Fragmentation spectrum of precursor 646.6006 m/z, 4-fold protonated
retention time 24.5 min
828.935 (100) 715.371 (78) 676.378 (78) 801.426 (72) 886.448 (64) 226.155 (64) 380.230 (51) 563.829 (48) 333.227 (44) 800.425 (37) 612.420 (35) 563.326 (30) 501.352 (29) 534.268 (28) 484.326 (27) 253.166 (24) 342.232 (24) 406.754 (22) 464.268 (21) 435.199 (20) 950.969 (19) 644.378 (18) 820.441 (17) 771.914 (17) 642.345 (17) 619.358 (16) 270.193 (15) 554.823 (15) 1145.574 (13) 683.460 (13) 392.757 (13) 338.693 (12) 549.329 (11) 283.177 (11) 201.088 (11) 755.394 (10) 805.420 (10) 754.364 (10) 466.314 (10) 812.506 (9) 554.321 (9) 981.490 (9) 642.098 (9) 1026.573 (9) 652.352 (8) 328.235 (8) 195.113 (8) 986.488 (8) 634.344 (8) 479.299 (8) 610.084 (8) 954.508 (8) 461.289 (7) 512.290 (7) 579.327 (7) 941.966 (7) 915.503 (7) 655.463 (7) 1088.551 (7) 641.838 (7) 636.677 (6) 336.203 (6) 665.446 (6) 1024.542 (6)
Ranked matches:
* IRITKAEDGGIGARGPWEPVRTGF, 99%
Modified residues: none; Calculated mass: 2582.3718 Da; Error: +0.6 ppm; Explained intensity: 57%; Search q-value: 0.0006; Stretches of unproven order: I1-R2, I3-T4, G12-R14, P16-W17, V20-F24
Ions assigned:
- AE internal, 201.088
- b_2-NH3, 253.166
- b_2, 270.193
- b_6-H2O++, 333.227
- y_6++, 338.693
- b_6++, 342.232
- b_7++, 406.754
- b_8++, 464.268
- b_4-H2O, 466.314
- b_4, 484.326
- y_5, 579.327
- b_5, 612.420
- b_18+++, 636.677
- parent-H2O++++, 642.098
- parent-NH3++++, 642.345
- a_6, 655.463
- b_6-H2O, 665.446
- y_6, 676.378
- b_6, 683.460
- y_13++, 715.371
- y_14++, 771.914
- y_15++, 800.425
- y_7, 805.420
- b_7, 812.506
- y_16++, 828.935
- y_17++, 886.448
- y_18-H2O++, 941.966
- y_18++, 950.969
- b_18++, 954.508
- y_19++, 986.488
- b_10-NH3, 1024.542
- y_9, 1088.551
- y_10, 1145.574
Probably co-isolated: RYDVIPGPKVF (2+, m/z 645.86): b_3 435.199, b_4 534.268, y_6 644.378, b_7 801.426, b_9 1026.573

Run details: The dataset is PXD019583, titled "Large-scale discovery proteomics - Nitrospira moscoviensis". The sample under study is from Nitrospira moscoviensis. Experimental condition: strain: M-1; genome: NZ_CP011801.1; material: cells; medium: NOB mineral salts medium with nitrite; setting: membrane bioreactor, steady state; extract: membrane protein fraction (DDM solubilised). The protein sample was treated with chymotrypsin for digestion. Note that the instrument was Q Exactive.